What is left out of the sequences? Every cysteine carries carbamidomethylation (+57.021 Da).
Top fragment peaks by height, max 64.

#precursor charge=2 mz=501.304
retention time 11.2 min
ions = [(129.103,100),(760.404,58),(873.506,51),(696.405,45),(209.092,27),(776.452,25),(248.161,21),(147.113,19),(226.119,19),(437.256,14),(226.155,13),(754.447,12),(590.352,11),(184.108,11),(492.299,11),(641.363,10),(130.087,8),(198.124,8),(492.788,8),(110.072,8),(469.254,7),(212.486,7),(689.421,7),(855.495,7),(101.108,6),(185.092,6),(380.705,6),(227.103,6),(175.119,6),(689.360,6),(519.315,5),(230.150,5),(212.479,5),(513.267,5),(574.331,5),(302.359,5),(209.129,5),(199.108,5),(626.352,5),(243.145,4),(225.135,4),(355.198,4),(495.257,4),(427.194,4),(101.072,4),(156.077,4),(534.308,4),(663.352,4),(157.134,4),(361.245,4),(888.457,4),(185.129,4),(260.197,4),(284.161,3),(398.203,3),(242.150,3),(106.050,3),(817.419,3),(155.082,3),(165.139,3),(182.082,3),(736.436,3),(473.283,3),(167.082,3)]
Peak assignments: [(147.113, "y1"), (248.161, "y2"), (361.245, "y3"), (519.315, "y5"), (590.352, "y6"), (689.421, "y7"), (776.452, "y8"), (873.506, "y9"), (437.256, "y9(2+)"), (226.155, "b2"), (242.150, "b5(2+)"), (641.363, "b7"), (754.447, "b8"), (855.495, "b9"), (129.103, "y1-18"), (130.087, "y1-17"), (230.150, "y2-18"), (209.129, "b2-17"), (736.436, "b8-18"), (101.108, "a1"), (492.299, "parent-18(2+)"), (492.788, "parent-17(2+)"), (284.161, "internal PSV"), (355.198, "internal PSVA"), (513.267, "internal PSVASA")]
Best match: KPSVASAITK
Reliability: 0.99
Formula: C44H80N12O14
Explained intensity: 53%
Backbone bonds with an ion: 8 of 9
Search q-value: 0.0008
Observed mass: 1000.593 Da
Order taken from the database: S6-A7

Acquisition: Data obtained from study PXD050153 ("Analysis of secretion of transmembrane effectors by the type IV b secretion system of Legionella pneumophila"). Biological source: Legionella pneumophila. Proteolysis: trypsin. The spectra come from Q Exactive, and fragmentation was by HCD.